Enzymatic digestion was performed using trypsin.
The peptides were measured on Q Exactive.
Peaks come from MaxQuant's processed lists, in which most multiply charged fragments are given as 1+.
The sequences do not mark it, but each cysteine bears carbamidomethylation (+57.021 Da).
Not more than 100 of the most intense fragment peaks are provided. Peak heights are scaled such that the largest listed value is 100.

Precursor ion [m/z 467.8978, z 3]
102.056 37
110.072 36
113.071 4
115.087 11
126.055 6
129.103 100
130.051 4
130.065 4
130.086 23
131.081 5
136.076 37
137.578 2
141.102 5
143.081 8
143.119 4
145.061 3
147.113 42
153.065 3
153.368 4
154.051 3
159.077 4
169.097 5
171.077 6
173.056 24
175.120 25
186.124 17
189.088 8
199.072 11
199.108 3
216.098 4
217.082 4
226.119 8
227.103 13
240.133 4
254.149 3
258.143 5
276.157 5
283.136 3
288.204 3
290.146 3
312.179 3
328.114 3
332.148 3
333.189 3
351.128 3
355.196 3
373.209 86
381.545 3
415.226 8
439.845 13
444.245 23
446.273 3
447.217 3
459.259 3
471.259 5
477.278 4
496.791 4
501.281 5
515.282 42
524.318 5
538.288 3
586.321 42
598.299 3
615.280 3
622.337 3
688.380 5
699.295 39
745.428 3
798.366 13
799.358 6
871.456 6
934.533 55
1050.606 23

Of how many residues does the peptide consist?
It contains 14 residues.

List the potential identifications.
#1 ESEGKGEVAAAPEK	99%

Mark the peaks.
102.056: a1
115.087: internal-AA-CO
129.103: y1-H2O
130.086: y1-NH3
141.102: internal-AP-CO
143.081: internal-AA
147.113: y1
169.097: internal-AP
186.124: internal-GK
189.088: a2
199.072: b2-H2O
199.108: internal-PE-CO
217.082: b2
227.103: internal-PE
240.133: internal-AAP
258.143: y5^2
276.157: y2
328.114: b3-H2O
355.196: y3-H2O
373.209: y3
444.245: y4
515.282: y5
586.321: y6
699.295: b7-H2O
798.366: b8-H2O
799.358: b8-NH3
871.456: y9